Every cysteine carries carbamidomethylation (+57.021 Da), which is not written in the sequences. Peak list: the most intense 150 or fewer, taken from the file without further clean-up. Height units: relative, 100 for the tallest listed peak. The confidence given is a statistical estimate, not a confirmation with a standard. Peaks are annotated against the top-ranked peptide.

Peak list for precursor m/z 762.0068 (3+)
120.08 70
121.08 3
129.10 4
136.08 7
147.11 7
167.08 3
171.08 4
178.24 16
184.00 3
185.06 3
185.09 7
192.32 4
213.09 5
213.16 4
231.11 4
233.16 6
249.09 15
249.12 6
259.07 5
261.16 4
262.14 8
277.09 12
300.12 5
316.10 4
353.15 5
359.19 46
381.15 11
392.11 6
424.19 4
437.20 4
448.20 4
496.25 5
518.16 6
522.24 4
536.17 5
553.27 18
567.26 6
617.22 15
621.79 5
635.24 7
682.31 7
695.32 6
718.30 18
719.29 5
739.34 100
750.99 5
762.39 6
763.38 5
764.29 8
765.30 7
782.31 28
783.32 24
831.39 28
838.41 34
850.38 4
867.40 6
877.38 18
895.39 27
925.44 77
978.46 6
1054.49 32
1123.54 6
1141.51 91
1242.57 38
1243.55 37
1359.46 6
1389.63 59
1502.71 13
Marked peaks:
120.08: imm F
121.08: imm F 13C
129.10: y1-H2O
147.11: y1
213.09: b2-CH4SO
233.16: internal FL-CO
249.09: a2
259.07: b2-H2O
261.16: internal FL
262.14: y2
277.09: b2
359.19: y3
381.15: internal GEGH
392.11: b3
496.25: y4
518.16: b5-H2O
536.17: b5
553.27: y5
617.22: b6-H2O
621.79: y12 2+
635.24: b6
682.31: y6
695.32: y13 2+
718.30: b7-CH4SO
739.34: y7
764.29: b7-H2O
782.31: b7
831.39: b8-CH4SO
838.41: y8
867.40: a8
877.38: b8-H2O
895.39: b8
925.44: y9
978.46: b9-CH4SO
1054.49: y10
1141.51: y11
1242.57: y12
1389.63: y13
1502.71: y14
Potential peptides:
1. M(ox)EDGSVFLFTSESVGEGHPDK, almost certain
Modifications: oxidation on M1
Formula: C98H146N24O37S
Calculated mass: 2283.0001 Da
Precursor error: -0.7 ppm
Bonds covered: 18 of 20
Source protein: S-adenosylmethionine synthase (LOC113500928, A0A7E5WAK9)
Residues: 20-40
Organism: Trichoplusia ni
Observed mass: 2282.999 Da

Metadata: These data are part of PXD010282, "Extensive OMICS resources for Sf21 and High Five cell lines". The study's record names Spodoptera frugiperda and Trichoplusia ni. The sample: strain: High Five; material: cells; extract: tryptic peptides, high pH reversed-phase prefractionated; method: MaxQuant Andromeda peak list, HCD FTMS. Enzymatic digestion was performed using trypsin. Fragment peaks have been charge-reduced to 1+ wherever their charge could be determined.